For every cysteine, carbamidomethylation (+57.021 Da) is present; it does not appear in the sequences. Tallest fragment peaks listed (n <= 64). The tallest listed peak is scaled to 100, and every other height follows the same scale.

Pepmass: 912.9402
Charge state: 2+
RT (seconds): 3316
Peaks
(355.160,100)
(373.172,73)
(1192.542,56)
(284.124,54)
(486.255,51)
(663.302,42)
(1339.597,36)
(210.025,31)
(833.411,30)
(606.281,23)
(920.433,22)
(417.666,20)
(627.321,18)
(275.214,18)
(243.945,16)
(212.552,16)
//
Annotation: b3-H2O = 284.124 | b4-H2O = 355.160 | b4 = 373.172 | b5 = 486.255 | y7 = 606.281 | y8 = 663.302 | y10 = 833.411 | y11 = 920.433 | y14 = 1192.542 | y15 = 1339.597
Candidates, best first: {"(+42.01)-SATALFGNTSGLGGSSGGNK": 0.90}
Chemical formula: C75H121N23O30
Calculated mass: 1823.8650 Da
Share of listed intensity explained: 80%
Bond coverage: 7 of 19
Neutral mass: 1823.866 Da

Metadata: Cleaved with trypsin. Mass spectrometer Q Exactive, fragmentation HCD.